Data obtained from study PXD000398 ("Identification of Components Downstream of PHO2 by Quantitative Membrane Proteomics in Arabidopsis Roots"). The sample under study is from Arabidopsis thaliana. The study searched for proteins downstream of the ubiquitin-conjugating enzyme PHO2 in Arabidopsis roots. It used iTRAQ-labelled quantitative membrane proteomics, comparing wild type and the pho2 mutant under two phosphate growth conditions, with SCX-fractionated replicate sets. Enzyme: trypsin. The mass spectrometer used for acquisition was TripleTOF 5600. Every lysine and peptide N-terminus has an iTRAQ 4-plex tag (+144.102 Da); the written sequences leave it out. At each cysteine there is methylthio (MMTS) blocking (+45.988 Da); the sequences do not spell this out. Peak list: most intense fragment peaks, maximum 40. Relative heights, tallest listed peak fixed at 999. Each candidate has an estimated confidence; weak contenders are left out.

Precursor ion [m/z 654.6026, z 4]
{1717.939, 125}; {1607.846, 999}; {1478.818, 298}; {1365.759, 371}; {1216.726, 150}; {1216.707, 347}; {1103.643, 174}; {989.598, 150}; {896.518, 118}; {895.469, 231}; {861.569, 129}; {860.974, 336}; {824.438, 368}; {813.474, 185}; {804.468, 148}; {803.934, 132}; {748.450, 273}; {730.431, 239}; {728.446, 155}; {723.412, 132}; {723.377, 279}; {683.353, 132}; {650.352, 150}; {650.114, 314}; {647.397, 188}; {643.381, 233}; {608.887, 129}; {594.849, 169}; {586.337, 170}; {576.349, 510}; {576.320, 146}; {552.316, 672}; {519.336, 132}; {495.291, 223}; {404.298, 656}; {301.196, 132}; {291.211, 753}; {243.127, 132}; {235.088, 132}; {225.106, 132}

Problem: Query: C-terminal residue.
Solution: Lysine (K).

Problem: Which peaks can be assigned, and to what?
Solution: b11 at 1607.846; y1 at 291.211; b7++ at 552.316; y2 at 404.298; y4 at 576.349; y6 at 824.438; b8 at 1216.707; b12++ at 860.974; b10 at 1478.818; y5 at 723.377; b4 at 748.450; b4-H2O at 730.431; y7 at 895.469; b6++ at 495.291; b3 at 647.397; b7 at 1103.643; p-NH3++++ at 650.352; b6 at 989.598; b9++ at 683.353

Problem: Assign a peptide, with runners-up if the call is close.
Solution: TKETLQNLCLELATM[Oxidation]GDLK
Probability: 99%